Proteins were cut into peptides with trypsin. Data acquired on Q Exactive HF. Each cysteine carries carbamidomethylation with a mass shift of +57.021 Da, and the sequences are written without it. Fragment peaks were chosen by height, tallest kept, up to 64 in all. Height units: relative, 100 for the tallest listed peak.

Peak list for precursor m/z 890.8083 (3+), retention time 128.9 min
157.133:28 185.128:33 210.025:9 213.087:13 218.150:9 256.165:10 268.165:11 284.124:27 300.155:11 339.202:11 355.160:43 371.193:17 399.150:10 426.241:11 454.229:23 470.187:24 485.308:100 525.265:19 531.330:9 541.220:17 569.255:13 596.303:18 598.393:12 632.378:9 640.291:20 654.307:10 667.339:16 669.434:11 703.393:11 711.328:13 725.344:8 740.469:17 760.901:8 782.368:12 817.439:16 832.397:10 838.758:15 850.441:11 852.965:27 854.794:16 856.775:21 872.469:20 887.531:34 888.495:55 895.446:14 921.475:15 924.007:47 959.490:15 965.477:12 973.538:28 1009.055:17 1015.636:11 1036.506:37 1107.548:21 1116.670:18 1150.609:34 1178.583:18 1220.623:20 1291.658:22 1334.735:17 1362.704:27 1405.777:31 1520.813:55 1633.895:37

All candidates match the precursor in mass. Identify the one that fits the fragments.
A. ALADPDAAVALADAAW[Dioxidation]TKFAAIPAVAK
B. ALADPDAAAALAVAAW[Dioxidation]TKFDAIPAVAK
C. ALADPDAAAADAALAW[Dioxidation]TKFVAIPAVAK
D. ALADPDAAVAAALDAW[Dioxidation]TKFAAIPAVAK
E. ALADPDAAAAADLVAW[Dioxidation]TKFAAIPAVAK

Option D. Tally of matched b and y ions: 22 for A, 14 for B, 12 for C, 27 for D and 19 for E.

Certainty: 90%
Peak annotations: 157.133 (a2) | 185.128 (b2) | 213.087 (int. DP) | 218.150 (y2) | 256.165 (b3) | 268.165 (int. PAV) | 284.124 (int. ADP) | 300.155 (int. LAD) | 339.202 (int. PAVA) | 355.160 (int. PDAA) | 371.193 (b4) | 399.150 (int. ADPD) | 454.229 (int. PDAAV) | 485.308 (y5) | 525.265 (int. PDAAVA) | 598.393 (y6) | 654.307 (b7) | 669.434 (y7) | 703.393 (y13²⁺) | 725.344 (b8) | 740.469 (y8) | 760.901 (y14²⁺) | 817.439 (y15²⁺) | 852.965 (y16²⁺) | 887.531 (y9) | 888.495 (y17²⁺) | 895.446 (b10) | 924.007 (y18²⁺) | 973.538 (y19²⁺) | 1009.055 (y20²⁺) | 1015.636 (y10) | 1116.670 (y11) | 1150.609 (b13) | 1291.658 (y26-NH3²⁺) | 1334.735 (y12) | 1405.777 (y13) | 1520.813 (y14) | 1633.895 (y15)